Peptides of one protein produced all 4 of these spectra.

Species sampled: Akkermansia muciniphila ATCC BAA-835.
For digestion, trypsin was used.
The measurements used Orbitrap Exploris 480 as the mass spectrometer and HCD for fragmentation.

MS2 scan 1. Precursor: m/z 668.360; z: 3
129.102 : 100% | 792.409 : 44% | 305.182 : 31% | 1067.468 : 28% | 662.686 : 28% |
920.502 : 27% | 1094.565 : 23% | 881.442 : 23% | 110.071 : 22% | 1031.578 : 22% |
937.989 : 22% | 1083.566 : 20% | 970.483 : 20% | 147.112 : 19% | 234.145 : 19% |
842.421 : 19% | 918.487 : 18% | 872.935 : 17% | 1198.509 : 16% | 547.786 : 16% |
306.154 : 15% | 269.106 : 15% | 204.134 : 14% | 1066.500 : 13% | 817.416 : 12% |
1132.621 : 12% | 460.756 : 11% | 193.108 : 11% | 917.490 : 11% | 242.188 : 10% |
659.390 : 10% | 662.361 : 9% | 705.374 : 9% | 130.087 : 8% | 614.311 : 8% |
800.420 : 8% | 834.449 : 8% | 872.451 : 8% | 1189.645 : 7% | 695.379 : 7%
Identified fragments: 129.102 y1-H2O, 130.087 y1-NH3, 147.112 y1, 234.145 y2, 242.188 b2, 305.182 y3, 460.756 y9^2, 614.311 b5, 662.361 prec-H2O^3, 662.686 prec-NH3^3, 695.379 y13^2, 705.374 y7, 792.409 y8, 800.420 b14^2, 817.416 y15^2, 842.421 b7, 872.451 y16-H2O^2, 872.935 y16-NH3^2, 881.442 y16^2, 920.502 y9, 937.989 y17^2, 970.483 b8, 1083.566 b9
Suggested sequence: KLQEDIDQIKSATEVASK
P(correct): 99%

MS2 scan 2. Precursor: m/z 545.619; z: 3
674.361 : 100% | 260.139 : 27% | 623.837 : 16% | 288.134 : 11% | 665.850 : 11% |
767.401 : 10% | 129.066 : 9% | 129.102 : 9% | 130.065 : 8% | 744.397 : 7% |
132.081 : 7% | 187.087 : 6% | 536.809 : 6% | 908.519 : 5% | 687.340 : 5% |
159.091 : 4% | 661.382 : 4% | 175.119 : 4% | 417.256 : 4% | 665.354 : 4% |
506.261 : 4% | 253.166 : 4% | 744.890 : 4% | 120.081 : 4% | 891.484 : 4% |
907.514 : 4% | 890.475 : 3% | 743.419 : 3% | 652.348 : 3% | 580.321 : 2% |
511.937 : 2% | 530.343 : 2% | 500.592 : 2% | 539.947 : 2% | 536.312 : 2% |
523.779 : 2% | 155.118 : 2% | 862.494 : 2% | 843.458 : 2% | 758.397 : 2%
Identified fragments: 159.091 Imm-W, 175.119 y1, 260.139 a2, 288.134 b2, 417.256 y3, 511.937 y12^3, 523.779 y8^2, 530.343 y4, 539.947 prec-NH3^3, 580.321 y9^2, 623.837 y10^2, 661.382 y5, 665.354 y11-H2O^2, 665.850 y11-NH3^2, 674.361 y11^2, 758.397 y6-H2O, 767.401 y12^2
Suggested sequence: TWTSLRNDMIKNR
P(correct): 99%

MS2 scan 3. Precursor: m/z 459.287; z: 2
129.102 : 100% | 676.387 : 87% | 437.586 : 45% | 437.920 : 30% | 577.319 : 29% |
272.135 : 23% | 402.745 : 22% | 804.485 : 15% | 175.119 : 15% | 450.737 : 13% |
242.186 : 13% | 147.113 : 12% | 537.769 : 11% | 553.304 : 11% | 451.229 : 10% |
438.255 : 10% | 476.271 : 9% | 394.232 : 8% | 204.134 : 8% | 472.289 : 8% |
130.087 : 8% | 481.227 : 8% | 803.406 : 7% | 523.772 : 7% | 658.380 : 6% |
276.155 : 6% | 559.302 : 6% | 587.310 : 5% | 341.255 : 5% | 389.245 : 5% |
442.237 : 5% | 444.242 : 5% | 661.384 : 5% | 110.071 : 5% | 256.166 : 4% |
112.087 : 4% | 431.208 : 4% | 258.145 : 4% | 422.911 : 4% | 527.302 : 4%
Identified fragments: 129.102 y1-H2O, 130.087 y1-NH3, 147.113 y1, 242.186 b2, 256.166 b5-H2O^2, 258.145 y2-H2O, 276.155 y2, 341.255 b3, 394.232 y7-NH3^2, 402.745 y7^2, 476.271 y4, 559.302 y5-H2O, 577.319 y5, 658.380 y6-H2O, 676.387 y6, 804.485 y7
Suggested sequence: LKVTSLEK
P(correct): 99%

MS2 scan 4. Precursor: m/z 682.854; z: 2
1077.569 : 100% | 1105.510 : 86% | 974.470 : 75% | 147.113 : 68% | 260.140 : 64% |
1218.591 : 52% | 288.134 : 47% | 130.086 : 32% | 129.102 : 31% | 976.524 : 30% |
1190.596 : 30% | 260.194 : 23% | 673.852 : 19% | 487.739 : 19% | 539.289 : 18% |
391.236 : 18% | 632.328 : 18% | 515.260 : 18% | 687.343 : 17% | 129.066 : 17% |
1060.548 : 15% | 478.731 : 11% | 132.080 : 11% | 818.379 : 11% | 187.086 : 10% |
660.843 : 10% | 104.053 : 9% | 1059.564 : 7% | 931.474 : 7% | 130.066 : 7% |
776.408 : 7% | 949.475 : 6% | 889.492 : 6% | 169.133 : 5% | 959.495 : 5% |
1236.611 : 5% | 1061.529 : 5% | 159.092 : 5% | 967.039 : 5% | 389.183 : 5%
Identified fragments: 104.053 Imm-M, 129.102 y1-H2O, 130.086 y1-NH3, 147.113 y1, 159.092 Imm-W, 260.140 a2, 260.194 y2, 288.134 b2, 389.183 b3, 391.236 y3, 478.731 b8-H2O^2, 487.739 b8^2, 539.289 y9^2, 632.328 y10^2, 673.852 prec-H2O^2, 776.408 y6, 889.492 y7, 959.495 y8-NH3, 974.470 b8, 976.524 y8, 1059.564 y9-H2O, 1060.548 y9-NH3, 1077.569 y9, 1105.510 b9, 1190.596 a10, 1218.591 b10
Suggested sequence: TWTSLRNDMIK
P(correct): 99%

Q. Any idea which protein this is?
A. Uncharacterized protein (Amuc_1230, B2URH0).

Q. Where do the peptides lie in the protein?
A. TWTSLRNDMIK (51-61), TWTSLRNDMIKNR (51-63), KLQEDIDQIKSATEVASK (143-160), LKVTSLEK (230-237).

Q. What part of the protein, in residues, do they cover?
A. A total of 39 of 271 residues (14%).